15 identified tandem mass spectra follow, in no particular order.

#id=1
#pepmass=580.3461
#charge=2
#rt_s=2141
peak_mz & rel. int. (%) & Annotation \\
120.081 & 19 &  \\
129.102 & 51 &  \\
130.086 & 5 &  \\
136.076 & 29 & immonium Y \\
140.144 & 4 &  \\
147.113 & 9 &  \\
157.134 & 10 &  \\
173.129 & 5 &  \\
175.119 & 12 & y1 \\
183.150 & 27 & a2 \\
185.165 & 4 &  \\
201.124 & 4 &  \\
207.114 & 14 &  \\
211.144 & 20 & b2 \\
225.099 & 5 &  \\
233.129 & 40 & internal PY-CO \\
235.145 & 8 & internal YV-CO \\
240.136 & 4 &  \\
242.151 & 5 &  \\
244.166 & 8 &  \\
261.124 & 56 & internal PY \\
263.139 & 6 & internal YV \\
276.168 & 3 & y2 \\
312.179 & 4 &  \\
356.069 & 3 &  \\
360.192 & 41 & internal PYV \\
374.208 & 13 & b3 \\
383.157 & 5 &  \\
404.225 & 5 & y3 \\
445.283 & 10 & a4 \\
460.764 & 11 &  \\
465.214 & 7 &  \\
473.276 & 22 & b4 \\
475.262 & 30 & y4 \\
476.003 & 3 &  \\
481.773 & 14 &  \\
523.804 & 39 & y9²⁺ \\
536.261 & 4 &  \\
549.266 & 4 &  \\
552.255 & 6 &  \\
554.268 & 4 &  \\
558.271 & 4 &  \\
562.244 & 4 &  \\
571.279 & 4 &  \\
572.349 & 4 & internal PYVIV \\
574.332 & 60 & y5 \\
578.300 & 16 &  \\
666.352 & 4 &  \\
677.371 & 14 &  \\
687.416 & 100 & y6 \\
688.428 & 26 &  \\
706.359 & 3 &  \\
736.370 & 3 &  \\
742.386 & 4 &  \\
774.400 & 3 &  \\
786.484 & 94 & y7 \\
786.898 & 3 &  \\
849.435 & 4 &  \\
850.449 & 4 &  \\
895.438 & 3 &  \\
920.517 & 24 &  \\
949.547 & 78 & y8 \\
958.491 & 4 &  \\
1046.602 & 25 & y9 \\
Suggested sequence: IPYVIVAQTR
Probability: 0.99
Also possible: -
Modified residues: none | Theoretical neutral mass: 1158.6761 Da | Precursor mass error: +1.3 ppm | Backbone bonds with an ion: 9 of 9 | Order not shown by the fragments: none

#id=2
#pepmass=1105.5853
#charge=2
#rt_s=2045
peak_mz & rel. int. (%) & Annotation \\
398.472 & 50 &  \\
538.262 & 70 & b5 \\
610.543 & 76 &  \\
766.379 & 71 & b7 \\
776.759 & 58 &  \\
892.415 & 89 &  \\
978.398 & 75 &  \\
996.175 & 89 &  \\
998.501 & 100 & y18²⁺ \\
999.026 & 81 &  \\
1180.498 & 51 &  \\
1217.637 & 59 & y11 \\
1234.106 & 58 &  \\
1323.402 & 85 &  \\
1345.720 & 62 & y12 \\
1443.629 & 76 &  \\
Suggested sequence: TIHDAVEVKQEANALTFAPR
Probability: 0.90
Also possible: -
Modified residues: none | Theoretical neutral mass: 2209.1491 Da | Precursor mass error: +3.1 ppm | Backbone bonds with an ion: 5 of 19 | Order not shown by the fragments: T1-I2, H3-A5, V6-E7, Q10-R20

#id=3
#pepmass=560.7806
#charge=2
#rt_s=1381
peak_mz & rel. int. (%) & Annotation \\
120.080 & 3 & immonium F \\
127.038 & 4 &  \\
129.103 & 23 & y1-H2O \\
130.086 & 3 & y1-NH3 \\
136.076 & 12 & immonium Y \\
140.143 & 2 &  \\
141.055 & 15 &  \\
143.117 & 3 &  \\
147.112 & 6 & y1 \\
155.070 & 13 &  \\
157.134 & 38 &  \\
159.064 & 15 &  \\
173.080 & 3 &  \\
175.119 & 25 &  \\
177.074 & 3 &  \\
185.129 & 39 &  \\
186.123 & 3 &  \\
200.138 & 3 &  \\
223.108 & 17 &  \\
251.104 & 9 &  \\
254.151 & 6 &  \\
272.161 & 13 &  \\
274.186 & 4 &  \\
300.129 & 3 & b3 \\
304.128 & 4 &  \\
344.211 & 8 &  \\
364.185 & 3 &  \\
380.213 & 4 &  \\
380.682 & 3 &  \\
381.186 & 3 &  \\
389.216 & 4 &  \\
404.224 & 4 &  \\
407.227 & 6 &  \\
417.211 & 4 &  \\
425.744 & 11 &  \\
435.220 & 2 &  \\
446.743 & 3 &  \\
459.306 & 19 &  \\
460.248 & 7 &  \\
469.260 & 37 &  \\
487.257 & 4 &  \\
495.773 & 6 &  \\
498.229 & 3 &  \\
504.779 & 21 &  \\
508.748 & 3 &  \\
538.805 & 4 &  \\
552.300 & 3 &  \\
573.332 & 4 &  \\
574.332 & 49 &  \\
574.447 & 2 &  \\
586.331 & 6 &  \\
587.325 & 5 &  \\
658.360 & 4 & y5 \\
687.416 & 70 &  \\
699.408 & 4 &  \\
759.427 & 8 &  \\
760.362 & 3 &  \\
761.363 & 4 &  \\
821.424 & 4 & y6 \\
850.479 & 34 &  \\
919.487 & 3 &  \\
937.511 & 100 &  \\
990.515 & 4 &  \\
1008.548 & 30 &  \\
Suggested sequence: NGQYHFNLK
Probability: 0.90
Also possible: -
Modified residues: none | Theoretical neutral mass: 1119.5461 Da | Precursor mass error: +0.5 ppm | Backbone bonds with an ion: 3 of 8 | Order not shown by the fragments: N1-Q3, H5-L8

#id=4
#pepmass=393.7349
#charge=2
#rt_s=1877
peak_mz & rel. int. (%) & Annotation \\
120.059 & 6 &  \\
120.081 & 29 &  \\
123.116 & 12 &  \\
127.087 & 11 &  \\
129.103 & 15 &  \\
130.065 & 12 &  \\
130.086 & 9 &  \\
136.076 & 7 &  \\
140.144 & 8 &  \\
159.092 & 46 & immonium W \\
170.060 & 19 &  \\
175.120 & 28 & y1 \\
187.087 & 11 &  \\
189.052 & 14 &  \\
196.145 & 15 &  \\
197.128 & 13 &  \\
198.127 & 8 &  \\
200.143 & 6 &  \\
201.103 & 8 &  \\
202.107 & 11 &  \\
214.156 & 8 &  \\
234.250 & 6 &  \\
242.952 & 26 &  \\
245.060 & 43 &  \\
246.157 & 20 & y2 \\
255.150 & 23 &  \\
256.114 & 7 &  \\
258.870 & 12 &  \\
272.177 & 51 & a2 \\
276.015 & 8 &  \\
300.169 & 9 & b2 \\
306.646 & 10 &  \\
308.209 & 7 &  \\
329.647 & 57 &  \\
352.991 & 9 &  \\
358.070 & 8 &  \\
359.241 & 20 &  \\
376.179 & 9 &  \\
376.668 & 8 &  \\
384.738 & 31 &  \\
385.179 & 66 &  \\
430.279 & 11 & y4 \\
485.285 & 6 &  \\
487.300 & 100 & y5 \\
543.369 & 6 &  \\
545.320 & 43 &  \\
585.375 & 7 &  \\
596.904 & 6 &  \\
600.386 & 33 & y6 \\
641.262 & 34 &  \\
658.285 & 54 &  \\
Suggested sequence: WIGIAAR
Probability: 0.98
Also possible: -
Modified residues: none | Theoretical neutral mass: 785.4548 Da | Precursor mass error: +0.6 ppm | Backbone bonds with an ion: 5 of 6 | Order not shown by the fragments: I4-A5

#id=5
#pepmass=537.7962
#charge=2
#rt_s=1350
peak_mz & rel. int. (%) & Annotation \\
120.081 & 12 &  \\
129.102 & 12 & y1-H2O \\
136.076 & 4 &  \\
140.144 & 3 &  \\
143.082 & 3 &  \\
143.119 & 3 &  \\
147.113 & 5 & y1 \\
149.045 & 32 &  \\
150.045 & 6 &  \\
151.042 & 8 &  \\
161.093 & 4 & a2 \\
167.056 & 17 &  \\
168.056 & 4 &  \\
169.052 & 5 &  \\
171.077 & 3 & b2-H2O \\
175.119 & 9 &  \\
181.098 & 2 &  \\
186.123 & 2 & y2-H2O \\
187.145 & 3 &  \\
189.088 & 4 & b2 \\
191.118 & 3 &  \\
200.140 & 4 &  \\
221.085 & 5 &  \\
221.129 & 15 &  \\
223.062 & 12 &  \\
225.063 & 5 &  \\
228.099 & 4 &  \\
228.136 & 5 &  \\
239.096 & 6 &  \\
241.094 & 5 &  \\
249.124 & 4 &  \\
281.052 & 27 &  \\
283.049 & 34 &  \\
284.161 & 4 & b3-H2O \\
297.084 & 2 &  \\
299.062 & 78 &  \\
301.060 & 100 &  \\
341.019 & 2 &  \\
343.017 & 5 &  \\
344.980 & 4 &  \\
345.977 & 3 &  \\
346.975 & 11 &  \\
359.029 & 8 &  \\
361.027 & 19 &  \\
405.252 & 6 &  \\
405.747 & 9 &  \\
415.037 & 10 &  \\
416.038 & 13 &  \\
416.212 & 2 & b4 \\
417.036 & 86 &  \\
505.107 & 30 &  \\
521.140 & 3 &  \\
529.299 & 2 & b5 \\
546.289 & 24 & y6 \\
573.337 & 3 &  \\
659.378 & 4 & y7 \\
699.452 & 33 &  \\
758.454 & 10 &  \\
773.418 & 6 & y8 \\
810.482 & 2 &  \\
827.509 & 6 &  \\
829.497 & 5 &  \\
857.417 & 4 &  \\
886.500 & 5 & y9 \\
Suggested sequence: STLNIPSTGGK
Probability: 0.90
Also possible: -
Modified residues: none | Theoretical neutral mass: 1073.5717 Da | Precursor mass error: +5.7 ppm | Backbone bonds with an ion: 5 of 10 | Order not shown by the fragments: S1-T2, P6-G10

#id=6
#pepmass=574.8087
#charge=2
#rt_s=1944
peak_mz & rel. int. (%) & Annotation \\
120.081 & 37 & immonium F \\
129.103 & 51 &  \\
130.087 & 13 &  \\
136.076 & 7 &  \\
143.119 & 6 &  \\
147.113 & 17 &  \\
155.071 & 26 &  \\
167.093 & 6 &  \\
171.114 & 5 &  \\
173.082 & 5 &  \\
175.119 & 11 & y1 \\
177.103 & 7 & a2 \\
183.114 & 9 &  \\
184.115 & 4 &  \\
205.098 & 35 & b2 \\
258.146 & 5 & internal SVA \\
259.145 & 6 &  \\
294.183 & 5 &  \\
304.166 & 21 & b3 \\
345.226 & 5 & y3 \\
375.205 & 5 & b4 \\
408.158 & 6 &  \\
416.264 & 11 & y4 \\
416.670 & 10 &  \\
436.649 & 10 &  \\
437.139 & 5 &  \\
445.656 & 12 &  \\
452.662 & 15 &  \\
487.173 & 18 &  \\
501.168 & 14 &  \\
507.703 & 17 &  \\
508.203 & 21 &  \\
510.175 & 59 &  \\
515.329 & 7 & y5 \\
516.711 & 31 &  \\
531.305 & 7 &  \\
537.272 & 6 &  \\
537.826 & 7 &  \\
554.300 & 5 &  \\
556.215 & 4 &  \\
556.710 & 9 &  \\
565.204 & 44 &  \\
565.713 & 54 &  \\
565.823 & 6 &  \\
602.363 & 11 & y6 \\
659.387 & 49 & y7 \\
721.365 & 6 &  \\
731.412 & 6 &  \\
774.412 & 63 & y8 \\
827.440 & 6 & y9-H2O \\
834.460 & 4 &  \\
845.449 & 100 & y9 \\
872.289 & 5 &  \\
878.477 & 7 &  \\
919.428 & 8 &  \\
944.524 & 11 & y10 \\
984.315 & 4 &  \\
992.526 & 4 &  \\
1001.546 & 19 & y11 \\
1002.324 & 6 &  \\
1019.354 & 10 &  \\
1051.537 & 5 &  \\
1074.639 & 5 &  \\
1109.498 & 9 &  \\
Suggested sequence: FGVADGSVAGLR
Probability: 0.99
Also possible: -
Modified residues: none | Theoretical neutral mass: 1147.5986 Da | Precursor mass error: +3.7 ppm | Backbone bonds with an ion: 10 of 11 | Order not shown by the fragments: G10-L11

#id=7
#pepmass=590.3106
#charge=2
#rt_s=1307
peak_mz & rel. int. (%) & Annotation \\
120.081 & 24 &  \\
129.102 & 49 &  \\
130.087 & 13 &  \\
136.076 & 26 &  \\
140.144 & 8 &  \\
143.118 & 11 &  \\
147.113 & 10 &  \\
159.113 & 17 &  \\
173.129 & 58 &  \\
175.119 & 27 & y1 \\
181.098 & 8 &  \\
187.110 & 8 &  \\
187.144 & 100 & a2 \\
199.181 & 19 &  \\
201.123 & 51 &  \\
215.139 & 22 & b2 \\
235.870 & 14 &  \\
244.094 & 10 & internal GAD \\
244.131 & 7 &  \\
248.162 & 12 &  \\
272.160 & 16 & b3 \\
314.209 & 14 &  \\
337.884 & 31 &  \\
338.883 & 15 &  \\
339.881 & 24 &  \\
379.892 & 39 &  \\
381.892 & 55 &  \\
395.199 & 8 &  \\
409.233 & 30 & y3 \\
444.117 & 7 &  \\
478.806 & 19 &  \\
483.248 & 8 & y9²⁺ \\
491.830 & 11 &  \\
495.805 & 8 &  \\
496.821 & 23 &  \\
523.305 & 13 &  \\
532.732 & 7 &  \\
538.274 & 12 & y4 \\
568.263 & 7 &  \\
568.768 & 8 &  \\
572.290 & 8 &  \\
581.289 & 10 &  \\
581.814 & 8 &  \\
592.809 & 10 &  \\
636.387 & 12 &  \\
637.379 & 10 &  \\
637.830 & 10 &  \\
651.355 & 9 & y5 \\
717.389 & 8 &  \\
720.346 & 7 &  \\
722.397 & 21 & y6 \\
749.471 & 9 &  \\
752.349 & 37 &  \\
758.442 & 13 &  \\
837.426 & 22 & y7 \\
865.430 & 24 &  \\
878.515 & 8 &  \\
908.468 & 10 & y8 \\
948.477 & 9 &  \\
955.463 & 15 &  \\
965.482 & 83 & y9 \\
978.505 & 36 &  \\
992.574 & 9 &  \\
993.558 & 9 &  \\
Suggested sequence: TLGADALEPHR
Probability: 0.99
Also possible: -
Modified residues: none | Theoretical neutral mass: 1178.6044 Da | Precursor mass error: +1.9 ppm | Backbone bonds with an ion: 8 of 10 | Order not shown by the fragments: T1-L2, P9-H10

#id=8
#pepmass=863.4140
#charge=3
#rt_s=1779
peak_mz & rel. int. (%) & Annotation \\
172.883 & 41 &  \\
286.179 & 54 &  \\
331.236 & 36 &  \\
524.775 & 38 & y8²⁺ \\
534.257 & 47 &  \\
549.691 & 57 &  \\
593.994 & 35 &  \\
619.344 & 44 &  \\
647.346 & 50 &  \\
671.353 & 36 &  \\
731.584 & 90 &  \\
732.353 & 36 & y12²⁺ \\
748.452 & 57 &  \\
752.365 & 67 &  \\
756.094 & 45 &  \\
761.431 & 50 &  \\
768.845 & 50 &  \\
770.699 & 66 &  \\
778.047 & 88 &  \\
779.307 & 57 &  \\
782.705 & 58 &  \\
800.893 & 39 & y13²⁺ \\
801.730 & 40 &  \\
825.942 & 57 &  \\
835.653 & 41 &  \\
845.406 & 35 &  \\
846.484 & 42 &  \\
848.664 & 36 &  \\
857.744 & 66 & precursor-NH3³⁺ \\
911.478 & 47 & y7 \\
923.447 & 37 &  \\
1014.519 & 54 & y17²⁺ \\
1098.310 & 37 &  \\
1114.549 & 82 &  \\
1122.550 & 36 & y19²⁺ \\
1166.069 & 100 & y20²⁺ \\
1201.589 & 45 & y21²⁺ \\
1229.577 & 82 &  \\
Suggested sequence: WASSEALDKHNETAHFQQFVSR
Probability: 0.90
Also possible: -
Modified residues: none | Theoretical neutral mass: 2587.2204 Da | Precursor mass error: -0.1 ppm | Backbone bonds with an ion: 8 of 21 | Order not shown by the fragments: S4-E5, A6-K9, N11-A14, F16-R22

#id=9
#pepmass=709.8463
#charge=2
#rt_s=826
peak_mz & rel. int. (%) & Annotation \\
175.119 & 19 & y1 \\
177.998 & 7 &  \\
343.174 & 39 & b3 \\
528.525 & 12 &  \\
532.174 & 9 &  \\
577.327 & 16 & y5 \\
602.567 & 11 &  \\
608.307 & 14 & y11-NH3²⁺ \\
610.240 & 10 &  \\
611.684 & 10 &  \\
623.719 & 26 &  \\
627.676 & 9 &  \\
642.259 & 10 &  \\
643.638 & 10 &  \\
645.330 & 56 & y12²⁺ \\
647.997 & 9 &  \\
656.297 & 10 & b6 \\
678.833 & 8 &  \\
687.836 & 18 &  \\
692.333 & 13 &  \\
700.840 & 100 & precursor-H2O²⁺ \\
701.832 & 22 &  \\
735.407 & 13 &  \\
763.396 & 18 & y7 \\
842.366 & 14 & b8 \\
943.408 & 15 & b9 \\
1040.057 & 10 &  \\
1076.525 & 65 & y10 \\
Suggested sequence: EGRPSEGETLTSR
Probability: 0.99
Also possible: -
Modified residues: none | Theoretical neutral mass: 1417.6797 Da | Precursor mass error: -1.2 ppm | Backbone bonds with an ion: 6 of 12 | Order not shown by the fragments: G2-R3, P4-E6, G7-E8, L10-S12

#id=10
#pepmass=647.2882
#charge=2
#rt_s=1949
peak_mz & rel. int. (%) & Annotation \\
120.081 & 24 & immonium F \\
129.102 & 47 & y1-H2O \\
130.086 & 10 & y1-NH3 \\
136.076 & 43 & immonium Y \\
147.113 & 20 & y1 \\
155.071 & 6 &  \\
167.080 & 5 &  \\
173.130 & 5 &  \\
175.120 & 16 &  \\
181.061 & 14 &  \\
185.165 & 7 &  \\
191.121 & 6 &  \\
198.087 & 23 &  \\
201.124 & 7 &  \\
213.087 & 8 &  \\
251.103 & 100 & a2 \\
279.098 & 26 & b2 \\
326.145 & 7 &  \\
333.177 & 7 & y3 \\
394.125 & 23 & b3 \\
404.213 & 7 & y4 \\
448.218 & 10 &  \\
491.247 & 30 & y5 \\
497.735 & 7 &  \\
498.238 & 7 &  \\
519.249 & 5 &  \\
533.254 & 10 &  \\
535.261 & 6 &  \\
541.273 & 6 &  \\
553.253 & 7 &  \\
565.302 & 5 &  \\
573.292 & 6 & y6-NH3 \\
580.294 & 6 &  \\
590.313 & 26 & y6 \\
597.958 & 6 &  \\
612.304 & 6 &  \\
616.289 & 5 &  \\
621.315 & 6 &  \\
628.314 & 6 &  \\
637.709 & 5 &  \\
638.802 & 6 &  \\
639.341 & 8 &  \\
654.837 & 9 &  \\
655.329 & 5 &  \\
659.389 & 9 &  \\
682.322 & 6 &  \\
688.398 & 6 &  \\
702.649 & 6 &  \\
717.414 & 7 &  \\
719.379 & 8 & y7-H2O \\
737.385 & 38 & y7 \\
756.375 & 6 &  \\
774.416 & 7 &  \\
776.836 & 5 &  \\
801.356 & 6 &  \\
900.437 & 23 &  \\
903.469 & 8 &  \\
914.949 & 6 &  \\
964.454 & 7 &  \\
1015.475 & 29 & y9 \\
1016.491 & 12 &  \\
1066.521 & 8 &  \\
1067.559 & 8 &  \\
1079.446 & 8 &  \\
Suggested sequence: DYDYFVSAGEK
Probability: 0.99
Also possible: -
Modified residues: none | Theoretical neutral mass: 1292.5561 Da | Precursor mass error: +4.4 ppm | Backbone bonds with an ion: 8 of 10 | Order not shown by the fragments: D1-Y2, G9-E10

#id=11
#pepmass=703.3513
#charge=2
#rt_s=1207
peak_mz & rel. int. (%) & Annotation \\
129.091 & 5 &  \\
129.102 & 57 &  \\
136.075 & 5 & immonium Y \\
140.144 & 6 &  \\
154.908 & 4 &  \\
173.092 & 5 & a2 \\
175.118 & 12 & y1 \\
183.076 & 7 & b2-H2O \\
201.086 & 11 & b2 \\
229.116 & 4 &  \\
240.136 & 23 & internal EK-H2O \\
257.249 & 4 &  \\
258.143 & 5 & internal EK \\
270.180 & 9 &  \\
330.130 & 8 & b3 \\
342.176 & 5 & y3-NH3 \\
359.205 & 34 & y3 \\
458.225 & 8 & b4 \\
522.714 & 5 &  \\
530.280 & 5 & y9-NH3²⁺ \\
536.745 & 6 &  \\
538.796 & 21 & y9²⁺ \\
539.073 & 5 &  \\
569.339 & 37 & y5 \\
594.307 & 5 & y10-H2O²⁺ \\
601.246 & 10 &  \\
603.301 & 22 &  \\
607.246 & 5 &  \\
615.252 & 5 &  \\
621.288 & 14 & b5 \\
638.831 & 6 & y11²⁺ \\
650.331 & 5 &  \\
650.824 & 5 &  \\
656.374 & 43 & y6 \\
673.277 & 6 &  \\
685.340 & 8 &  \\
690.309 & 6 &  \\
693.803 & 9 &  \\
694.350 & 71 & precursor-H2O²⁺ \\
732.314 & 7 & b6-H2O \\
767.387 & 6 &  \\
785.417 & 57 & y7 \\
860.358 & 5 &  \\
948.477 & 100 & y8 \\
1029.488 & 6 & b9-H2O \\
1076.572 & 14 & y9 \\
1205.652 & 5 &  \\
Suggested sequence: EAEKYESPIPSR
Probability: 0.99
Also possible: -
Modified residues: none | Theoretical neutral mass: 1404.6885 Da | Precursor mass error: -0.3 ppm | Backbone bonds with an ion: 9 of 11 | Order not shown by the fragments: P8-I9, P10-S11

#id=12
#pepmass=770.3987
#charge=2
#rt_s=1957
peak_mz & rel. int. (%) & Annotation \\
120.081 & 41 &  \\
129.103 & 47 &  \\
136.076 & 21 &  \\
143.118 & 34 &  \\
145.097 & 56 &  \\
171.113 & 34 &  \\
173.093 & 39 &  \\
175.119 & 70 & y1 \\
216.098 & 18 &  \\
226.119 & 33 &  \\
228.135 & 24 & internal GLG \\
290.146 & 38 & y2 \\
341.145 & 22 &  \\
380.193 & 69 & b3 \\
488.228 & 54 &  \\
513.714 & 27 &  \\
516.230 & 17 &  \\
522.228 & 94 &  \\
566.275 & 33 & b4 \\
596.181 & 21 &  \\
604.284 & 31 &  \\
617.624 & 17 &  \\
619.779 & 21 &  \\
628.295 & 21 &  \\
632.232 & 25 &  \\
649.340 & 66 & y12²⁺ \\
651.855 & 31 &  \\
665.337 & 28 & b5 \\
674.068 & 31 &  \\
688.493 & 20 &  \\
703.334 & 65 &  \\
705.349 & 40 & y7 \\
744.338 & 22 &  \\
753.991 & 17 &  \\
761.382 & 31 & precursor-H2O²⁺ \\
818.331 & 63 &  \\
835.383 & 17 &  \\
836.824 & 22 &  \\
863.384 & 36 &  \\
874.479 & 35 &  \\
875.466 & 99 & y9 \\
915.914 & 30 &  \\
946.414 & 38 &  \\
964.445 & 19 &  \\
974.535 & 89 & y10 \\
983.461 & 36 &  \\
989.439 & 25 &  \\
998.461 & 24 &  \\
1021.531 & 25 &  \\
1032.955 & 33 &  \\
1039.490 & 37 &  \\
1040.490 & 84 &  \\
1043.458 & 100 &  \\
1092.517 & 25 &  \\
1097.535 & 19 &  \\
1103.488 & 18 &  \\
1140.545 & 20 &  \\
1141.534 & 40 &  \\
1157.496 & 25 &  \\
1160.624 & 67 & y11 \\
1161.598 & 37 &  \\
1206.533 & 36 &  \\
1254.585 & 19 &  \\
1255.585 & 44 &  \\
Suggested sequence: IEHWVGLGATVSDR
Probability: 0.99
Also possible: -
Modified residues: none | Theoretical neutral mass: 1538.7841 Da | Precursor mass error: -0.8 ppm | Backbone bonds with an ion: 7 of 13 | Order not shown by the fragments: I1-E2, G6-L7, G8-S12

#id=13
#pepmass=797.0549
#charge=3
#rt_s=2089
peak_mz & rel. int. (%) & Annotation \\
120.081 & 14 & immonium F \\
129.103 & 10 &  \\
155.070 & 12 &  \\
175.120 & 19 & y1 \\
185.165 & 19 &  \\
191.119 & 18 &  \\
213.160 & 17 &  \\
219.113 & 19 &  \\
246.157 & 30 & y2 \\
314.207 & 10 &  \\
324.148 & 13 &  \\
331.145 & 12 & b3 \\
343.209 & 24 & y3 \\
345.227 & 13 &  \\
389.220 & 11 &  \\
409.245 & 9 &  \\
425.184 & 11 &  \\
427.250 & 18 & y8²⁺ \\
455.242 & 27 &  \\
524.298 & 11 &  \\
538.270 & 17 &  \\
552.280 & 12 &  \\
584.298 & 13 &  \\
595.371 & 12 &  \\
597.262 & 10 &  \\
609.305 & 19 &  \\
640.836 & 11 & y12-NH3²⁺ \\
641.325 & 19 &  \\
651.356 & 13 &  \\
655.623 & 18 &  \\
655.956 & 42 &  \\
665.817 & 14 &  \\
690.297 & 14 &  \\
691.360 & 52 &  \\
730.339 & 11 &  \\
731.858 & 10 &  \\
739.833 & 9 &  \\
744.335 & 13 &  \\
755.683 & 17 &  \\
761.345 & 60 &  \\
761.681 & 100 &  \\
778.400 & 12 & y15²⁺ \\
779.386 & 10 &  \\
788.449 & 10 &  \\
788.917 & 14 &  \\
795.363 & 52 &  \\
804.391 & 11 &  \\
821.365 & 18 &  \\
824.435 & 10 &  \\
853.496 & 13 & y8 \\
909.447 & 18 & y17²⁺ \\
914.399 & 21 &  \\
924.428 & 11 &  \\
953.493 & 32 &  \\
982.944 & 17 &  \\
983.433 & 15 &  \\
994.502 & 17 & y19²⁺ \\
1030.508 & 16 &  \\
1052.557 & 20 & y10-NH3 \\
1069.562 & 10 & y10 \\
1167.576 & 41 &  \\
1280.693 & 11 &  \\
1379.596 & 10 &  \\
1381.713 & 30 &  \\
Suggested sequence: LGC(+57.02)AGLDFNSGVESEPGIKDPAR
Probability: 0.90
Also possible: -
Modified residues: carbamidomethylation on C3 | Theoretical neutral mass: 2388.1380 Da | Precursor mass error: +2.0 ppm | Backbone bonds with an ion: 9 of 22 | Order not shown by the fragments: L1-C3, G5-L6, D7-F8, N9-E13, S14-E15, P16-D20

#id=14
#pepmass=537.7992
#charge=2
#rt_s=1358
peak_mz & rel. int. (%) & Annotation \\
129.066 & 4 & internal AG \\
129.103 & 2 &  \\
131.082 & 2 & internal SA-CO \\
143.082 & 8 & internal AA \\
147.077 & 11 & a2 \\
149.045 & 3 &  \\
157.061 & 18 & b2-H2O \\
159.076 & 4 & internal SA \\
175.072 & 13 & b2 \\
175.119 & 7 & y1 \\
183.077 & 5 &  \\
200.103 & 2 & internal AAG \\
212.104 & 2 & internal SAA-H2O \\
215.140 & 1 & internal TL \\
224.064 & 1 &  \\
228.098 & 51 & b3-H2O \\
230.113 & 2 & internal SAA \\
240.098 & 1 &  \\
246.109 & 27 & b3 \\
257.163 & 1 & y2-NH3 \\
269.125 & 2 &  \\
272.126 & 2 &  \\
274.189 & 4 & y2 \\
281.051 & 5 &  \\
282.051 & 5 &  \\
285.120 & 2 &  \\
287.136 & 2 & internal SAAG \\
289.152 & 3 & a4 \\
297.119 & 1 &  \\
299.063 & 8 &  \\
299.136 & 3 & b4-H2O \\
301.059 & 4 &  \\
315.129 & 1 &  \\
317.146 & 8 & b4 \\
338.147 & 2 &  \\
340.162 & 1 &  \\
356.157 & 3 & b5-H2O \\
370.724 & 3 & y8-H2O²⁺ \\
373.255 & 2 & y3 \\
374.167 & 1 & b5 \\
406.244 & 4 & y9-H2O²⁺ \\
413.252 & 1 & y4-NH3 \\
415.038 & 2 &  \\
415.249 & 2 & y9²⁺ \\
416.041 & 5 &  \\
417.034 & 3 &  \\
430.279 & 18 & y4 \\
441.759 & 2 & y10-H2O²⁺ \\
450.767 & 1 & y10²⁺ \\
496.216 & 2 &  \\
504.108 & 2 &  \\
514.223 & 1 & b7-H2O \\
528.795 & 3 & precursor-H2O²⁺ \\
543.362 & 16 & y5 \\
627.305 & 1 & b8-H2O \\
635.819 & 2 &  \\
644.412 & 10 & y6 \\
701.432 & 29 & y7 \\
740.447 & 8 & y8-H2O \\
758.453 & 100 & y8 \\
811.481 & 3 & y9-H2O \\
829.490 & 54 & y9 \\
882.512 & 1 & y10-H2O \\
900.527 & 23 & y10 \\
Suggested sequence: SSAAGGTLGVVR
Probability: 0.99
Also possible: -
Modified residues: none | Theoretical neutral mass: 1073.5829 Da | Precursor mass error: +0.9 ppm | Backbone bonds with an ion: 10 of 11 | Order not shown by the fragments: none

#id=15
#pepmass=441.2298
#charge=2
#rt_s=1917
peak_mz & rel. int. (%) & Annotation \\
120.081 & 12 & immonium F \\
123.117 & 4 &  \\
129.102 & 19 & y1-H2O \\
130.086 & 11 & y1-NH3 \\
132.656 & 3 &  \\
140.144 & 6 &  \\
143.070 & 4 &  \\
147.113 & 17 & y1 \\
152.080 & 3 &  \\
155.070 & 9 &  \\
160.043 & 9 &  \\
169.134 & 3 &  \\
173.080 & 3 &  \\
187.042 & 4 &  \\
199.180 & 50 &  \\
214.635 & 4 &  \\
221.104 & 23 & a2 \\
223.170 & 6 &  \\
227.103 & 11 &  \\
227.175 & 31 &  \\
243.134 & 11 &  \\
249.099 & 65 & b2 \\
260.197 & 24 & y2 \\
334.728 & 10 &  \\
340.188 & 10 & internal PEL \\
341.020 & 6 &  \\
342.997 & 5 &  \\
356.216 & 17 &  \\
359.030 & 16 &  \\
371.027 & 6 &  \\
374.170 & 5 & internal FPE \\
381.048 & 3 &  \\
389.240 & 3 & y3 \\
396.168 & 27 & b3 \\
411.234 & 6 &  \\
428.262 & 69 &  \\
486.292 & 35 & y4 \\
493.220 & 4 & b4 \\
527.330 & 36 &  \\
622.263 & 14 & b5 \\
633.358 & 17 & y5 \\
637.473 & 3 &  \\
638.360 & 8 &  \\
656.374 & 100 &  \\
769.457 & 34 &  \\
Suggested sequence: (-17.03)-QHFPELK
Probability: 0.99
Also possible: -
Modified residues: cyclisation to pyroglutamate on the N-terminus | Theoretical neutral mass: 880.4443 Da | Precursor mass error: +0.8 ppm | Backbone bonds with an ion: 5 of 6 | Order not shown by the fragments: Q1-H2

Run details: The protein sample was treated with trypsin for digestion. Instrument used: LTQ Orbitrap Elite. Fragmentation used: HCD.